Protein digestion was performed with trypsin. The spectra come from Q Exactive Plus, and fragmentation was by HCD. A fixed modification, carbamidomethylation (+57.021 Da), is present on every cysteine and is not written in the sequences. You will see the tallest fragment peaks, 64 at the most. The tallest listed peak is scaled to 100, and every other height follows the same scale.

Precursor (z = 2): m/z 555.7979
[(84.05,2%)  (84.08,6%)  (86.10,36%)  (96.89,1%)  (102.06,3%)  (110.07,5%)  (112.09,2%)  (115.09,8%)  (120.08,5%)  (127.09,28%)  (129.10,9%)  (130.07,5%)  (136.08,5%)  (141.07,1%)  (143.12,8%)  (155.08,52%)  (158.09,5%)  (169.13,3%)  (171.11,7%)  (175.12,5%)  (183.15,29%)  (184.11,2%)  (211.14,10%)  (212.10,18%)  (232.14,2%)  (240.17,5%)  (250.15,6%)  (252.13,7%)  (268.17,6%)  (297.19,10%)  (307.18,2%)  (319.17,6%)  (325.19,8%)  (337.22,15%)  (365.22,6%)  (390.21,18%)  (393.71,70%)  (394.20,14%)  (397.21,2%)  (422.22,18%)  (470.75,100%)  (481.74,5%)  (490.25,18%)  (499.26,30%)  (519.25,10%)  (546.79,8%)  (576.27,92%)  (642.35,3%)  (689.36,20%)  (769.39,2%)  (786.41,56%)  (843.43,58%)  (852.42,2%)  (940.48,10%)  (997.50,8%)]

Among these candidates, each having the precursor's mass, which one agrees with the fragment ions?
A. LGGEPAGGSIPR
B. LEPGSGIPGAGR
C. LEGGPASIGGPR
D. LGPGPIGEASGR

Best fit: D

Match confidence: 99%
Fragment matches:
immonium E-H2O 84.05
immonium L/I 86.10
immonium E 102.06
immonium R-NH3 112.09
int. GP-CO 127.09
a2 143.12
int. GP 155.08
y1-NH3 158.09
b2 171.11
y1 175.12
int. PI-CO 183.15
int. PI 211.14
int. GPG 212.10
y2 232.14
a3 240.17
b3-H2O 250.15
int. PGP 252.13
b3 268.17
a4 297.19
b4-H2O 307.18
y3 319.17
b4 325.19
int. PGPI 365.22
y4 390.21
y8²⁺ 393.71
int. PIGE 397.21
y9²⁺ 422.22
y10²⁺ 470.75
y11-H2O²⁺ 490.25
y11²⁺ 499.26
y5 519.25
precursor-H2O²⁺ 546.79
y6 576.27
y7 689.36
y8-NH3 769.39
y8 786.41
y9 843.43
y10 940.48
y11 997.50